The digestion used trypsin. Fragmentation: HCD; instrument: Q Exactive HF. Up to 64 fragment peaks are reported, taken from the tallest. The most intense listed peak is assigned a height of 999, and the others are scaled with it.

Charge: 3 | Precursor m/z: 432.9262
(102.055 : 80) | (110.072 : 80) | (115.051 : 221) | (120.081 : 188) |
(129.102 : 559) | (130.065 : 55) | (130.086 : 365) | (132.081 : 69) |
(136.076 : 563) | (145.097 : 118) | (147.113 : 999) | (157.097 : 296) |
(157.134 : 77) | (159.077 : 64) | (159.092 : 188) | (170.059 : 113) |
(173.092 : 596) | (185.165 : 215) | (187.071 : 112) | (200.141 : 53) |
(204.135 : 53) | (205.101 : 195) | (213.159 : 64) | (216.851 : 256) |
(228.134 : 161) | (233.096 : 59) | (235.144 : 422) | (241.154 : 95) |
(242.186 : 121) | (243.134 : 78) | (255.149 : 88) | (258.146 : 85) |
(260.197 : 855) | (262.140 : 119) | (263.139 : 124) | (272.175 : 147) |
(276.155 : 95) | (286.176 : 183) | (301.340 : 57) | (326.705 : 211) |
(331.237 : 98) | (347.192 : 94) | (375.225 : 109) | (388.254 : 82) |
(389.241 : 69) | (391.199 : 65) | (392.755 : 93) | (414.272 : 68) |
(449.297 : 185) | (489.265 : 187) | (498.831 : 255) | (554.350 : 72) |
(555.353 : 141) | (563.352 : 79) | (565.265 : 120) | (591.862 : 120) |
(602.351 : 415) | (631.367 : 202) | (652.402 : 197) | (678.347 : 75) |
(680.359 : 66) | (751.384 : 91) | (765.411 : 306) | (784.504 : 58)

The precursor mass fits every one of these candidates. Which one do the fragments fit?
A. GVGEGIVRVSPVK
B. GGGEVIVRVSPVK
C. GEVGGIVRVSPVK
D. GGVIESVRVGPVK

The answer is B.

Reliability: secure
What each peak is: 102.055 (Imm-E) | 115.051 (b2+) | 129.102 (y1-H2O+) | 130.086 (y1-NH3+) | 147.113 (y1+) | 392.755 (y7++) | 449.297 (y8++) | 498.831 (y9++) | 554.350 (y10-H2O++) | 563.352 (y10++) | 591.862 (y11++) | 784.504 (y7+)